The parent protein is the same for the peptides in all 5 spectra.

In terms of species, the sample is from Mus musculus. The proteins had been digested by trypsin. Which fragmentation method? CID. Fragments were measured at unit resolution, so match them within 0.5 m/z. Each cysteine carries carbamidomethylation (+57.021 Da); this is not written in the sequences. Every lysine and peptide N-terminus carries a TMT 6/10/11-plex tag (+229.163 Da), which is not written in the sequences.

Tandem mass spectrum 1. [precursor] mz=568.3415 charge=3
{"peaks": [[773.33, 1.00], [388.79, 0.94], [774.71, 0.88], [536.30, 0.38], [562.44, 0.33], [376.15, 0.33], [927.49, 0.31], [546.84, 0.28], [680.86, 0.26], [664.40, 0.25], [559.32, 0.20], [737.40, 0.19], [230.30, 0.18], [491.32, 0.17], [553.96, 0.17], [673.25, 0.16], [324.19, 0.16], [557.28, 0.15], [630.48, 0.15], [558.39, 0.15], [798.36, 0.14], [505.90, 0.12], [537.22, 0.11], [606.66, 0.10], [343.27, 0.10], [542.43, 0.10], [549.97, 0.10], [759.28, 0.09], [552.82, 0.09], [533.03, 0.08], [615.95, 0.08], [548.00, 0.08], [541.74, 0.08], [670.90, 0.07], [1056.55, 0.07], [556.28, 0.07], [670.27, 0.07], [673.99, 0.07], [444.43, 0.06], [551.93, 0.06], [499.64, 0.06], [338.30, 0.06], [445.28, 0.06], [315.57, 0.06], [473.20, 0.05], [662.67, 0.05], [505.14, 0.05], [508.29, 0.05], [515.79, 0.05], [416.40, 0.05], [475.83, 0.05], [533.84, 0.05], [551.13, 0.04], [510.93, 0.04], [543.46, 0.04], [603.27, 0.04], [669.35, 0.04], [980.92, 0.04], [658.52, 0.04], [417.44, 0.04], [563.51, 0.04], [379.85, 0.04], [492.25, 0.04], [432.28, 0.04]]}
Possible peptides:
#1 LTILQEERDK	0.99
Ions assigned: 324.19 y3++, 343.27 b1+, 376.15 y1+, 388.79 y4++, 473.20 y2-H2O+, 491.32 y2+, 492.25 y2+ M+1, 557.28 b3+, 562.44 p-H2O+++, 606.66 b8++, 630.48 y8++, 664.40 b9++, 670.27 b4+, 680.86 y9++, 759.28 y4-NH3+, 798.36 b5+, 927.49 b6+, 1056.55 b7+

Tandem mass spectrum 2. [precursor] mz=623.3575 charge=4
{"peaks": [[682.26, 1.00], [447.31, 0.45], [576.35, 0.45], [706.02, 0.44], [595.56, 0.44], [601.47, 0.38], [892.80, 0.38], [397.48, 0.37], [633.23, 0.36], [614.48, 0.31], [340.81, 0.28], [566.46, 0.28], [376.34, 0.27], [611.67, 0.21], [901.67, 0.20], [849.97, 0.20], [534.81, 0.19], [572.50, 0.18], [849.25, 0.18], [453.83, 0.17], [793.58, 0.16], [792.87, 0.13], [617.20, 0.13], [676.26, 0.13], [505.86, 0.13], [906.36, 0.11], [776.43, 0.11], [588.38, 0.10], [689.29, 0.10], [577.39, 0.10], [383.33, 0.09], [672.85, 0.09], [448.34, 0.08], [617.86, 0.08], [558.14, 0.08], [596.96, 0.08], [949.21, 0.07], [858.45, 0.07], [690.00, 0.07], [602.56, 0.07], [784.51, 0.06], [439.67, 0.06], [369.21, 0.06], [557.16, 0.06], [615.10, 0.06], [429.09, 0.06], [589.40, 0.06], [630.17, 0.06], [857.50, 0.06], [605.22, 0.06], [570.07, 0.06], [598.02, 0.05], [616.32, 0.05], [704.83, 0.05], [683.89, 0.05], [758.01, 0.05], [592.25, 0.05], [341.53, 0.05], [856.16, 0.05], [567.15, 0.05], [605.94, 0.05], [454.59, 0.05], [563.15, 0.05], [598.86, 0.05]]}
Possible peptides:
#1 AQHNLLTEQIHSLSIEAK	0.99
Ions assigned: 340.81 b4++, 376.34 y1+, 397.48 b5++, 447.31 y2+, 448.34 y2+ M+1, 453.83 b6++, 505.86 b11+++, 534.81 b12+++, 566.46 b3+, 572.50 b13+++, 576.35 y3+, 577.39 y3+ M+1, 601.47 b14+++, 633.23 b9++, 689.29 b10++ or y4+, 706.02 b17+++, 758.01 b11++, 776.43 y5+, 793.58 b5+, 849.25 b13-H2O++ or y13++, 892.80 b14-H2O++, 901.67 b14++, 906.36 y14++ or b6+

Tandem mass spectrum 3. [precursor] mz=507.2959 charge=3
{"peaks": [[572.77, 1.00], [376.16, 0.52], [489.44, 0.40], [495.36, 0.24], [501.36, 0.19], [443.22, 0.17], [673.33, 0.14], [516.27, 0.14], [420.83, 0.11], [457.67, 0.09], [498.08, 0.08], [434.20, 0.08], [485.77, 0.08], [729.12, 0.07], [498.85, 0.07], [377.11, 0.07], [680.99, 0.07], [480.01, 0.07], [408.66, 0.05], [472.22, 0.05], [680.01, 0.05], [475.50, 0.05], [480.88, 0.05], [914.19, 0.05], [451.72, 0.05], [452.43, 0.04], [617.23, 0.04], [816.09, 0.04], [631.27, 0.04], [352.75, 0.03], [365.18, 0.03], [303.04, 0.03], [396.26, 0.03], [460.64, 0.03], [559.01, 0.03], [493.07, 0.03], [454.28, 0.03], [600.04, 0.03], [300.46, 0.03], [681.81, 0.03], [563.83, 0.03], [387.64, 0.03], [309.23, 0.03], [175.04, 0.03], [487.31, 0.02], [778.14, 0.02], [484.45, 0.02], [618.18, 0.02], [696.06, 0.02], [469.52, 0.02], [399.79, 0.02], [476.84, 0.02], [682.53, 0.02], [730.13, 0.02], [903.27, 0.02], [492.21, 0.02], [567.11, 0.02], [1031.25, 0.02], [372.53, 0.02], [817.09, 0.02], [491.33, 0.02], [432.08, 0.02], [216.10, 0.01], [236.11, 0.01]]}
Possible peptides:
#1 QELESSQLK	0.99
Ions assigned: 352.75 y4++, 365.18 b4++, 376.16 y1+, 377.11 y1+ M+1, 396.26 y5++, 408.66 b5++, 443.22 b6-H2O++, 460.64 y6++, 472.22 y2-NH3+, 487.31 b2+, 489.44 y2+, 501.36 p-H2O+++, 516.27 b7++, 572.77 b8++, 617.23 y3+

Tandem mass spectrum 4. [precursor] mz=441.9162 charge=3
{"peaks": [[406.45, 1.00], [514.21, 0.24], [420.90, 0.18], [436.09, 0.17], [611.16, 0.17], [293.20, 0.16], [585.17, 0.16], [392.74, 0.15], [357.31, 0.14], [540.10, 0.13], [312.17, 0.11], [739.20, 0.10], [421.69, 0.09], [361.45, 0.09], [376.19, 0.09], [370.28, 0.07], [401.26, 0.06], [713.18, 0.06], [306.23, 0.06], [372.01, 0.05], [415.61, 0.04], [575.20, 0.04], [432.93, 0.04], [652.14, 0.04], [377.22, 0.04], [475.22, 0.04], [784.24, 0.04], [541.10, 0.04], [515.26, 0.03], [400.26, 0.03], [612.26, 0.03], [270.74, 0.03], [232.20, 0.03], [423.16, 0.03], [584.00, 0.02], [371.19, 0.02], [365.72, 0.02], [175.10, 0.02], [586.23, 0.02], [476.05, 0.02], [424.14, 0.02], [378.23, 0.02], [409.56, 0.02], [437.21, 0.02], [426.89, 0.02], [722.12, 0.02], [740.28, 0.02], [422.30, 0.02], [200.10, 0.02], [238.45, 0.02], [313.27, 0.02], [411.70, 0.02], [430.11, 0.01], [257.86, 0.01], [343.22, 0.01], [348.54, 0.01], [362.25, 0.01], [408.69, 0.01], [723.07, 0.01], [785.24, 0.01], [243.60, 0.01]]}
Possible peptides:
#1 GNLAQAVEHR	0.99
Ions assigned: 175.10 y1+, 293.20 b4++, 306.23 y5++, 312.17 y2+, 357.31 b5++, 370.28 y6++, 392.74 b6++, 436.09 p-H2O+++, 514.21 b3+, 515.26 b3+ M+1, 540.10 y4+, 541.10 y4+ M+1, 575.20 b9++, 585.17 b4+, 586.23 b4+ M+1, 611.16 y5+, 612.26 y5+ M+1, 713.18 b5+, 739.20 y6+, 740.28 y6+ M+1, 784.24 b6+, 785.24 b6+ M+1

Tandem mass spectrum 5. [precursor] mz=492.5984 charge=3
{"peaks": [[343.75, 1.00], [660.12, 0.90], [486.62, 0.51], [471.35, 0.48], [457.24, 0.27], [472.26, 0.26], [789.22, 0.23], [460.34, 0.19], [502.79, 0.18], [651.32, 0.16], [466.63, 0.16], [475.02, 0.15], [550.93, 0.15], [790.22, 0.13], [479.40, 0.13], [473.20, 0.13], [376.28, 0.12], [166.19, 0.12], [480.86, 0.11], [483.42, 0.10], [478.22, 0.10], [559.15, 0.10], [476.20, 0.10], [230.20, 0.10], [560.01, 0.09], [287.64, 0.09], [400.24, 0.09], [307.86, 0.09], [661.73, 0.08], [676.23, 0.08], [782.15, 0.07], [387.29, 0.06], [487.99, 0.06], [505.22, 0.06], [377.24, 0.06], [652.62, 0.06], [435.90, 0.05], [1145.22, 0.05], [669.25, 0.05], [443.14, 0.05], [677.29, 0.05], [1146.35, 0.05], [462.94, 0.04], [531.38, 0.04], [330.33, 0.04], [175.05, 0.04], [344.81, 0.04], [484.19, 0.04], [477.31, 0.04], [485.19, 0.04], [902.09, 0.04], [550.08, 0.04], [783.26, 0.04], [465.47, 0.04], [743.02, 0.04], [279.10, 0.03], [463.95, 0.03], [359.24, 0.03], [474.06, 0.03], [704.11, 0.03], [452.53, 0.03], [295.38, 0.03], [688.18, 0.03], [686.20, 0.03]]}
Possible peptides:
#1 EIPFGENERR	0.98
Ions assigned: 166.19 y2++, 175.05 y1+, 287.64 y4++, 359.24 b1+, 387.29 b5++, 460.34 y3+, 486.62 p-H2O+++, 502.79 y8++, 559.15 y9++, 651.32 b9++

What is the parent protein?
Golgb1 protein (Golgb1, B2RWW2).